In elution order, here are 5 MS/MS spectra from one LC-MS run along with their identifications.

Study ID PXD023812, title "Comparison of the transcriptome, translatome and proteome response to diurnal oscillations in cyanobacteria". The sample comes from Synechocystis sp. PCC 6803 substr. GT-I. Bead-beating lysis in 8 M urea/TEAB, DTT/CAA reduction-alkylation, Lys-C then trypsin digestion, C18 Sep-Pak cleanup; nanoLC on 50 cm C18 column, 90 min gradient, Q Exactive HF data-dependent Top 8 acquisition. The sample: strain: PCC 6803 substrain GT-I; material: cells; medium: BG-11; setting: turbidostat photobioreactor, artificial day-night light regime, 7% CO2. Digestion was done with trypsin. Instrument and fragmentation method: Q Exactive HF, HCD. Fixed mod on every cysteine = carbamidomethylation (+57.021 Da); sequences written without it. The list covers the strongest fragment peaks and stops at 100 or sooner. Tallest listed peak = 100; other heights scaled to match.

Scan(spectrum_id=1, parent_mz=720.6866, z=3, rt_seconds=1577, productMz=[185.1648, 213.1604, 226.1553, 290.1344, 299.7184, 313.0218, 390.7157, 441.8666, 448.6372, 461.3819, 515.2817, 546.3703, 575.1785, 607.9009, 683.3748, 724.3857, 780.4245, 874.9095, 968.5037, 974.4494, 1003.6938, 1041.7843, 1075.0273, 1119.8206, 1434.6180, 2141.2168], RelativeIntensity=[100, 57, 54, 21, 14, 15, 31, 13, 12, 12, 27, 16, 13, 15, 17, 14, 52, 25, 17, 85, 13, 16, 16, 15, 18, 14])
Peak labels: 185.1648 = a(2)+, 213.1604 = b(2)+, 226.1553 = int PK, 290.1344 = y(3)+, 390.7157 = y(8)++, 515.2817 = y(5)+, 683.3748 = y(7)+, 780.4245 = y(8)+, 968.5037 = y(10)+, 974.4494 = y(18)++
Proposed peptide: IVEAYERSEN[Deamidated]TSPPAPKPSS (very likely, 90%)
Monoisotopic mass: 2159.0382 Da
Share of listed intensity explained: 66%

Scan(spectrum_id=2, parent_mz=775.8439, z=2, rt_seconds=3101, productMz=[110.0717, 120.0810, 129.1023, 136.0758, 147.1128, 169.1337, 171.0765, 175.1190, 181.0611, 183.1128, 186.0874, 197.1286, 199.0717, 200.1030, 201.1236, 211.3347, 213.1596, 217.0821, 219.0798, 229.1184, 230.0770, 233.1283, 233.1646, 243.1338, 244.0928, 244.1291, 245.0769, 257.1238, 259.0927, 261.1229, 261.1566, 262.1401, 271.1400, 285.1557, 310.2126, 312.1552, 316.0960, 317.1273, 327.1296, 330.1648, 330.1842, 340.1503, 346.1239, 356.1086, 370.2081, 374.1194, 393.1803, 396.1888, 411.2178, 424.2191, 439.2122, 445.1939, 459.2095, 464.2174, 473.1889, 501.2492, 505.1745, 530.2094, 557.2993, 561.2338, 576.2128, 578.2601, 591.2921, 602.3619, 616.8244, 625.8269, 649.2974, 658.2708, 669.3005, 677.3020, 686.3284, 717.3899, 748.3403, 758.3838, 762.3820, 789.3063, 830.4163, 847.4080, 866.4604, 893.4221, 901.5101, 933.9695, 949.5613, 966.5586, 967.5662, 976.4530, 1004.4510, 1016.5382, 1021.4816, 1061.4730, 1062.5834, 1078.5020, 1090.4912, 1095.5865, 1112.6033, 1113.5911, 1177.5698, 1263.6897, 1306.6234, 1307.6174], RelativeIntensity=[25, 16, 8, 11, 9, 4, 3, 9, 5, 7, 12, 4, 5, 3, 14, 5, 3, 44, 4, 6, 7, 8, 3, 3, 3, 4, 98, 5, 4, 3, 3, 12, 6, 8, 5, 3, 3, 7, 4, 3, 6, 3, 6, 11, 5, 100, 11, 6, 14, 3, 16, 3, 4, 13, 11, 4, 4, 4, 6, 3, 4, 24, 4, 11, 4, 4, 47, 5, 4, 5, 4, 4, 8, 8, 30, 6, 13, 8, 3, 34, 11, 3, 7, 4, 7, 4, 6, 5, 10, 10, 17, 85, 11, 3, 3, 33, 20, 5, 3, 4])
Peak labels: 129.1023 = y(1)-H2O+, 147.1128 = y(1)+, 186.0874 = int GQ, 201.1236 = int EV-CO, 217.0821 = a(2)+, 229.1184 = int EV, 244.1291 = y(2)-H2O+, 245.0769 = b(2)+, 257.1238 = int ANA, 259.0927 = int EE, 262.1401 = y(2)+, 285.1557 = int VGQ, 317.1273 = int GQM, 346.1239 = a(3)+, 356.1086 = b(3)-H2O+, 370.2081 = int IANA, 374.1194 = b(3)+, 393.1803 = y(3)+, 445.1939 = a(4)+, 464.2174 = y(4)+, 473.1889 = b(4)+, 530.2094 = b(5)+, 561.2338 = y(5)-NH3+, 578.2601 = y(5)+, 649.2974 = y(6)+, 658.2708 = b(6)+, 762.3820 = y(7)+, 789.3063 = b(7)+, 893.4221 = y(8)+, 1004.4510 = y(9)-NH3+, 1021.4816 = y(9)+, 1061.4730 = y(10)-NH3+, 1078.5020 = y(10)+, 1177.5698 = y(11)+, 1306.6234 = y(12)+, 1307.6174 = y(12)+ isotope
Proposed peptide: DEEVGQMIANAMDK (near certain, 99%)
Monoisotopic mass: 1549.6752 Da
Share of listed intensity explained: 61%

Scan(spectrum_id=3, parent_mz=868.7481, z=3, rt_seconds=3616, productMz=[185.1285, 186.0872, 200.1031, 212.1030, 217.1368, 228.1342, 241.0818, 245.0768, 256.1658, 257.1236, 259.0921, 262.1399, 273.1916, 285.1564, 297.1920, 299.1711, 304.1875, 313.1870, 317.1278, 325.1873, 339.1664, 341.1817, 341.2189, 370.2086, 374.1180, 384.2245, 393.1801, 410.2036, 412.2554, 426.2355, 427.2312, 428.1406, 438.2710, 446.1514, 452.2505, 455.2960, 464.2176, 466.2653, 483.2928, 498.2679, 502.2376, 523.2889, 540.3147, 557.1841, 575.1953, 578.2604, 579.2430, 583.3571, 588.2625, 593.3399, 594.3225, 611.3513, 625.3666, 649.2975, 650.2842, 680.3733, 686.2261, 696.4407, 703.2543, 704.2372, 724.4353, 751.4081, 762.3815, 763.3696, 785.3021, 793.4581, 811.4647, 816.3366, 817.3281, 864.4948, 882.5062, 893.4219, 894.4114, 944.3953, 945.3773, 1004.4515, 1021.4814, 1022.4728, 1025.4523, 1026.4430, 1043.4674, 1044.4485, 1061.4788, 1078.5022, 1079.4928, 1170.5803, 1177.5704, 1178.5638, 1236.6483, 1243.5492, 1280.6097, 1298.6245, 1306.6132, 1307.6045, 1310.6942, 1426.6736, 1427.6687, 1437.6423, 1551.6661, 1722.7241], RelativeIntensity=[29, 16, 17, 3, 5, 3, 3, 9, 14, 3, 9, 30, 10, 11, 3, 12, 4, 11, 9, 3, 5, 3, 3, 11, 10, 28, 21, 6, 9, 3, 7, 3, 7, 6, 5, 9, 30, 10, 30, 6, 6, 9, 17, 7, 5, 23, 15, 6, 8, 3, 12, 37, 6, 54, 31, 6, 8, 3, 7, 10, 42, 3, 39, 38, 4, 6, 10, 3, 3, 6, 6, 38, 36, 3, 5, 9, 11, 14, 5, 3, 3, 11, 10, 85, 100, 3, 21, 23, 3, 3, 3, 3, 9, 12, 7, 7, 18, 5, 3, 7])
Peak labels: 185.1285 = b(2)+, 186.0872 = int GQ, 200.1031 = int AQ, 228.1342 = int QV, 241.0818 = int EE-H2O, 245.0768 = int DE, 256.1658 = b(3)+, 257.1236 = int ANA, 259.0921 = int EE, 262.1399 = y(2)+, 285.1564 = int QVG, 299.1711 = int AQV, 313.1870 = int IAQ, 317.1278 = int GQM, 341.2189 = int VGAI, 370.2086 = int IANA, 374.1180 = int DEE, 384.2245 = b(4)+, 393.1801 = y(3)+, 412.2554 = int IAQV, 455.2960 = a(5)+, 464.2176 = y(4)+, 466.2653 = b(5)-NH3+, 483.2928 = b(5)+, 502.2376 = y(9)-H2O++, 523.2889 = b(6)-NH3+, 540.3147 = b(6)+, 578.2604 = y(5)+, 583.3571 = a(7)+, 593.3399 = b(7)-H2O+, 594.3225 = b(7)-NH3+, 611.3513 = b(7)+, 649.2975 = y(6)+, 696.4407 = a(8)+, 724.4353 = b(8)+, 762.3815 = y(7)+, 793.4581 = b(9)-H2O+, 811.4647 = b(9)+, 864.4948 = b(10)-H2O+, 882.5062 = b(10)+, 893.4219 = y(8)+, 1004.4515 = y(9)-NH3+, 1021.4814 = y(9)+, 1061.4788 = y(21)++, 1078.5022 = y(10)+, 1177.5704 = y(11)+, 1178.5638 = y(11)+ isotope, 1280.6097 = b(14)-H2O+, 1298.6245 = b(14)+, 1306.6132 = y(12)+, 1427.6687 = b(15)+, 1722.7241 = y(16)+
Proposed peptide: AIAQVGAISAGN[Deamidated]DEEVGQMIANAMDK (very likely, 95%)
Monoisotopic mass: 2603.2207 Da
Share of listed intensity explained: 65%

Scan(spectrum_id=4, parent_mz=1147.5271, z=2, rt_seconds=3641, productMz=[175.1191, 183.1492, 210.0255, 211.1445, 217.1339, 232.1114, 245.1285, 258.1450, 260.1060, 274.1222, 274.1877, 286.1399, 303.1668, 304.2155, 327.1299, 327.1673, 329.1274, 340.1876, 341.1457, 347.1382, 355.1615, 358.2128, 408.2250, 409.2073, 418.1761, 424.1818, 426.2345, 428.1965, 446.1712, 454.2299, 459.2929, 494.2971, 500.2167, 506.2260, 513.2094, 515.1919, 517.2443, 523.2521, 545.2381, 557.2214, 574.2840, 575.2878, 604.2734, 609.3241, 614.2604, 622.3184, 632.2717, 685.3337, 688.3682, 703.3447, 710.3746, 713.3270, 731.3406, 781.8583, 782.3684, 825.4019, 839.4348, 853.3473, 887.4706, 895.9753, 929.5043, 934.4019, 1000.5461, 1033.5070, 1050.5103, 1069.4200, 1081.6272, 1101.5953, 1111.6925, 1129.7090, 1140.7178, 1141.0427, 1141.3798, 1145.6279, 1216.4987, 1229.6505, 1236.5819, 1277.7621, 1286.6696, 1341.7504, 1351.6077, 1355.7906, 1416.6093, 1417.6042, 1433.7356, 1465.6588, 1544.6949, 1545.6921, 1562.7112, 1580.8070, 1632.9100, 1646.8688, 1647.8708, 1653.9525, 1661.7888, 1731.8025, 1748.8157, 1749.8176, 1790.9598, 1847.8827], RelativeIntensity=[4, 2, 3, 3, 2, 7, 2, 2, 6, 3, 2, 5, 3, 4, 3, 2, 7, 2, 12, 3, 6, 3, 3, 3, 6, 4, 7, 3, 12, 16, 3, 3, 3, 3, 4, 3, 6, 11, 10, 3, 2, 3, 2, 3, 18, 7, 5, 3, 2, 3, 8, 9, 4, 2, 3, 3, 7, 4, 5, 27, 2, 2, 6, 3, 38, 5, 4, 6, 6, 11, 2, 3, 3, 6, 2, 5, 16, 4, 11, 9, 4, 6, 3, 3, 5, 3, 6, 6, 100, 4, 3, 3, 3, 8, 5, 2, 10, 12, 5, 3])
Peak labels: 232.1114 = int CV-CO, 258.1450 = a(3)+, 260.1060 = int CV, 274.1222 = int IC, 286.1399 = b(3)+, 327.1299 = int PND, 329.1274 = int CVS-H2O, 341.1457 = int PQD, 347.1382 = int CVS, 418.1761 = a(4)+, 446.1712 = b(4)+, 494.2971 = y(4)+, 513.2094 = int PNDW, 517.2443 = a(5)+, 545.2381 = b(5)+, 557.2214 = int PQDTD, 604.2734 = a(6)+, 609.3241 = y(5)+, 614.2604 = b(6)-H2O+, 632.2717 = b(6)+, 703.3447 = a(7)+, 710.3746 = y(6)+, 713.3270 = b(7)-H2O+, 731.3406 = b(7)+, 781.8583 = y(13)++, 825.4019 = y(7)+, 1050.5103 = y(9)+, 1236.5819 = y(10)+, 1351.6077 = y(11)+, 1465.6588 = y(12)+, 1544.6949 = y(13)-H2O+, 1545.6921 = y(13)-NH3+, 1562.7112 = y(13)+, 1661.7888 = y(14)+, 1731.8025 = y(15)-NH3+, 1748.8157 = y(15)+, 1749.8176 = y(15)+ isotope, 1847.8827 = y(16)+
Proposed peptide: N[Deamidated]GICVSVPNDWPQDTDFTVK isolated at M+1 (very likely, 90%)
Monoisotopic mass: 2292.0369 Da
Share of listed intensity explained: 54%

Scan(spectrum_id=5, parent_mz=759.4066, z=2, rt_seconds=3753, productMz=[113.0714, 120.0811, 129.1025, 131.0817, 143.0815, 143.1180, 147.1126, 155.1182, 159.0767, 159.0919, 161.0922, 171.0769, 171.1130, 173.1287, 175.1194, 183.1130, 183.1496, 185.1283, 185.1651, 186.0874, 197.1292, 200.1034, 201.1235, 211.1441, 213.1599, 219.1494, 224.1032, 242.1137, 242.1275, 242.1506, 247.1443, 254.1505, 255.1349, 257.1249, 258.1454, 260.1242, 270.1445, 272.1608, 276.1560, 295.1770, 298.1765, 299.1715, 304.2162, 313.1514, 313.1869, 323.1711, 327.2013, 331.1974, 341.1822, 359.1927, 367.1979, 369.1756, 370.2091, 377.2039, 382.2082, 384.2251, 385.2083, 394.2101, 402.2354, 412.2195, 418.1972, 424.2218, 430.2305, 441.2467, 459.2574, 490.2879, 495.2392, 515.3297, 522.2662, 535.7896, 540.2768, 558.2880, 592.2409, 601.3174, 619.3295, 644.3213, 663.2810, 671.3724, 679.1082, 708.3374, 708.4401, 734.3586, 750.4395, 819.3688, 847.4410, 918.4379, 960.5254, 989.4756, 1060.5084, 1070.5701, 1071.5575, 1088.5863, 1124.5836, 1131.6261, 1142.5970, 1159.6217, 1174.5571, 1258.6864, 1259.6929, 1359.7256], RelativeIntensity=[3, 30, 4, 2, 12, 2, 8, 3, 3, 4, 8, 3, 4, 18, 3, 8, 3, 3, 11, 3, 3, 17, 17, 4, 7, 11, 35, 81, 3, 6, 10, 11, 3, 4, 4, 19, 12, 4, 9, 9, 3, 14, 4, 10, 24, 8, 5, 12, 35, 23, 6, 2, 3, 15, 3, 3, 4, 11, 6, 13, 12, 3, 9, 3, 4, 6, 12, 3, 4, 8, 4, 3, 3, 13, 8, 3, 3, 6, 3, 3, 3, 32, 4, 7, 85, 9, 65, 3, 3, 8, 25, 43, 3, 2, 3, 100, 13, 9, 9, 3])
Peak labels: 129.1025 = y(1)-H2O+, 131.0817 = a(2)+, 143.1180 = int VA-CO, 147.1126 = y(1)+, 159.0767 = b(2)+, 171.1130 = int VA, 173.1287 = int TV-CO, 183.1130 = int TV-H2O, 200.1034 = int AQ, 201.1235 = int TV, 242.1137 = b(3)-H2O+, 242.1506 = int QI, 254.1505 = int TVA-H2O, 258.1454 = y(2)-H2O+, 260.1242 = b(3)+, 272.1608 = int TVA, 276.1560 = y(2)+, 299.1715 = int VAQ, 313.1869 = int AQI, 331.1974 = a(4)+, 341.1822 = b(4)-H2O+, 359.1927 = b(4)+, 377.2039 = y(3)+, 402.2354 = a(5)+, 412.2195 = b(5)-H2O+, 424.2218 = y(7)++, 430.2305 = b(5)+, 490.2879 = y(4)+, 535.7896 = y(9)-H2O++, 540.2768 = b(6)-H2O+, 558.2880 = b(6)+, 601.3174 = y(5)-H2O+, 619.3295 = y(5)+, 671.3724 = b(7)+, 734.3586 = y(6)+, 847.4410 = y(7)+, 960.5254 = y(8)+, 1070.5701 = y(9)-H2O+, 1071.5575 = y(9)-NH3+, 1088.5863 = y(9)+, 1124.5836 = b(11)-NH3+, 1142.5970 = y(10)-NH3+, 1159.6217 = y(10)+, 1258.6864 = y(11)+, 1259.6929 = y(11)+ isotope, 1359.7256 = y(12)+
Proposed peptide: ASTVAQIIDT[Formyl]LTEK (very likely, 90%)
Monoisotopic mass: 1516.7985 Da
Share of listed intensity explained: 70%